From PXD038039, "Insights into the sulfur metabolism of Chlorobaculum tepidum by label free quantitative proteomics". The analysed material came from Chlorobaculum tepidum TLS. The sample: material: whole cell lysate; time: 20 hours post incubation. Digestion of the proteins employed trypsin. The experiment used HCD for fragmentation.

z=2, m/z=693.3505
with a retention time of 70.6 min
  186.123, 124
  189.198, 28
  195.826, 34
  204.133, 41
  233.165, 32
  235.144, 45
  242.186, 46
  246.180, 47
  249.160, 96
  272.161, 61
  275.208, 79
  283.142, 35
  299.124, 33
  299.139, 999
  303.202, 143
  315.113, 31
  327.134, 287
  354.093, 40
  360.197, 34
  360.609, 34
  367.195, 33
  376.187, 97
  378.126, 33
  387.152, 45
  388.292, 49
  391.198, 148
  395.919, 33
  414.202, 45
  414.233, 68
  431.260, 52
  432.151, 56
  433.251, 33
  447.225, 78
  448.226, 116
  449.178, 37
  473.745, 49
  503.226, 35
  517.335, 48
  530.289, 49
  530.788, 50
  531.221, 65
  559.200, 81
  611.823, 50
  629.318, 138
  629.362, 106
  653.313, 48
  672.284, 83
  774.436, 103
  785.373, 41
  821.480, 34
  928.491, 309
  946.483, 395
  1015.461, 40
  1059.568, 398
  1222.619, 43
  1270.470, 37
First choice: YYLGDQEELKK (99%)
Monoisotopic mass: 1384.6874 Da; Mass error: -0.7 ppm; Matched intensity: 50%; Bonds covered: 7 of 10; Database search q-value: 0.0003; Observed mass: 1384.686 Da; Specificity: one end was not made by the enzyme; Order not fixed by the main ion series: G4-D5, Q6-E7
Fragment annotation: y2 275.208, y3 388.292, y4 517.335, y6 774.436, y8 946.483, y8^2+ 473.745, y9 1059.568, y9^2+ 530.289, y10^2+ 611.823, b2 327.134, a2 299.139, int(LK) 242.186, int(QEE) 387.152, int(LGDQ) 414.202, y9^2+ 13C 530.788